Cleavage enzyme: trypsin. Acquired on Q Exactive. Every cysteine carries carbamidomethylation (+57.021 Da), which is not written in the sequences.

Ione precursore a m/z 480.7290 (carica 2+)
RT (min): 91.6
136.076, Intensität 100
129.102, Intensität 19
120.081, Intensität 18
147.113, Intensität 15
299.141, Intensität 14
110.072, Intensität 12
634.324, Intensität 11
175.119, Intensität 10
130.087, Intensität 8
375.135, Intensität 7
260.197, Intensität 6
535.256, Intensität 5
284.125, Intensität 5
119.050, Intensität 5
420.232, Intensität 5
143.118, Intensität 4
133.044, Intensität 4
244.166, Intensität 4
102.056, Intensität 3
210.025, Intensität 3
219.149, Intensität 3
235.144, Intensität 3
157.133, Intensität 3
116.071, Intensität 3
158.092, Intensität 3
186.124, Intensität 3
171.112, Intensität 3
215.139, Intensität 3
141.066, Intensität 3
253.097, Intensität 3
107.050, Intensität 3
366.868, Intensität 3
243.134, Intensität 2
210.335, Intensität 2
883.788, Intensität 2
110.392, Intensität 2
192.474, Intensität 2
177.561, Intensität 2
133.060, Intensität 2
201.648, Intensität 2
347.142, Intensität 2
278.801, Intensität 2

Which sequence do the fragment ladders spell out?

Precursor m/z = 480.7290, charge = 2+, neutral mass = 959.443 Da.

For the y series, read from the C-terminus and start from water plus a proton (19.018):
y1 147.113: +128.095 = K
y2 260.197: +113.084 = L/I
y3 420.232: +160.035 = C(+57.02)
y4 535.256: +115.024 = D
y5 634.324: +99.068 = V
Last y -> MH+ (whole peptide): 326.13 = perhaps Y + Y

Sequence with mass gaps: <326.13>VDCLK. L stands for leucine or isoleucine, which have the same mass.

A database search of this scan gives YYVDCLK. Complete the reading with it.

326.13 Da is YY, whose residues add up to 326.127.
Total: 959.442 Da calculated, 959.443 Da from the precursor.

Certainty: 0.99
Fragment matches: y1-H2O (129.10), y1-NH3 (130.09), immonium C(cam) (133.04), immonium Y (136.08), y1 (147.11), y2 (260.20), a2 (299.14), internal-VDC (375.14), y3 (420.23), y4 (535.26), y5 (634.32)